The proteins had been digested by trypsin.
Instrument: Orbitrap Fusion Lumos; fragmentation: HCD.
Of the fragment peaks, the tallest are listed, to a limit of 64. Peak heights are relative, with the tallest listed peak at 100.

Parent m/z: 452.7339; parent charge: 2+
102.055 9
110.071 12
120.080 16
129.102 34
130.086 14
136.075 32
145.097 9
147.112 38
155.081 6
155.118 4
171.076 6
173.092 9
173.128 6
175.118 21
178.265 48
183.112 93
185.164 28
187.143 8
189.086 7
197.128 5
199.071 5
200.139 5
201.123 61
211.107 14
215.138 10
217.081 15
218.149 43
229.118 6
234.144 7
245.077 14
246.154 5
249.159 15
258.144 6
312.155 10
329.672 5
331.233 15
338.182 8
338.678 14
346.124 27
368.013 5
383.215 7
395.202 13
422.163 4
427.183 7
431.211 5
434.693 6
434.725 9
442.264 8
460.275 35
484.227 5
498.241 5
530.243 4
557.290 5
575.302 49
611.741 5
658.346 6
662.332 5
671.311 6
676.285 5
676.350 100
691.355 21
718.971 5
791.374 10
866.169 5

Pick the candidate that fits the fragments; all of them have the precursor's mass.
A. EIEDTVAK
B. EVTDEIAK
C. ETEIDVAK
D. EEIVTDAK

Option B. Ion types: b and y; matched: 3 for A, 8 for B, 2 for C and 2 for D.

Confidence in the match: almost certain
Peak annotations: 102.055 [a1]; 129.102 [y1-H2O]; 130.086 [y1-NH3]; 147.112 [y1]; 189.086 [internal TD-CO]; 199.071 [internal TD-H2O]; 200.139 [y2-H2O]; 201.123 [a2]; 211.107 [b2-H2O]; 217.081 [internal TD]; 218.149 [y2]; 229.118 [b2]; 245.077 [internal DE]; 312.155 [b3-H2O]; 329.672 [y6-H2O²⁺]; 331.233 [y3]; 338.678 [y6²⁺]; 346.124 [internal TDE]; 427.183 [b4-H2O]; 442.264 [y4-H2O]; 460.275 [y4]; 557.290 [y5-H2O]; 575.302 [y5]; 658.346 [y6-H2O]; 676.350 [y6]